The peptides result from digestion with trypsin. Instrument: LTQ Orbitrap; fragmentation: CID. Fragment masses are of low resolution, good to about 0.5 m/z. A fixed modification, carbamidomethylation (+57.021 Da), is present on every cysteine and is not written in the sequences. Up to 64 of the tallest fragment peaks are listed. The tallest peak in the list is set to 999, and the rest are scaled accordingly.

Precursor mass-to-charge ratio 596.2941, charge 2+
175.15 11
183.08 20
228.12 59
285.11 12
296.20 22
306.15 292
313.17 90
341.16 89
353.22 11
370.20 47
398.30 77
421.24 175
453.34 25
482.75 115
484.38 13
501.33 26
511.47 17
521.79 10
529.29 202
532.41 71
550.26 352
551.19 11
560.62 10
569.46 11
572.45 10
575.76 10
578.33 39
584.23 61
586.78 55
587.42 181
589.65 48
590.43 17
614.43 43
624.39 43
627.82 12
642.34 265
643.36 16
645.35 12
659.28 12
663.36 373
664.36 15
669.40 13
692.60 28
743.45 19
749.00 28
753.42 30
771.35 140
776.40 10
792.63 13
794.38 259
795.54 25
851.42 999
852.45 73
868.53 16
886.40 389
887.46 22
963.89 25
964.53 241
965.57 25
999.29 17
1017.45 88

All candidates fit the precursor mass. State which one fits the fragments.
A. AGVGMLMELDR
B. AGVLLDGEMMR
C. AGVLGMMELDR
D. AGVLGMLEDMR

AGVLGMLEDMR, labeled D. Tally of matched b and y ions: 11 for A, 12 for B, 13 for C and 19 for D.

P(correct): 99%
Fragment ions:
y1	175.15
b3	228.12
y2	306.15
a4	313.17
b4	341.16
a5	370.20
b5	398.30
y3	421.24
y8 2+	482.75
a6	501.33
b6	529.29
y4	550.26
y4 iso1	551.19
parent-H2O 2+	587.42
a7	614.43
b7-H2O	624.39
b7	642.34
b7 iso1	643.36
y5	663.36
y5 iso1	664.36
b8-H2O	753.42
b8	771.35
y6	794.38
y6 iso1	795.54
y7	851.42
y7 iso1	852.45
b9	886.40
b9 iso1	887.46
y8	964.53
y8 iso1	965.57
b10	1017.45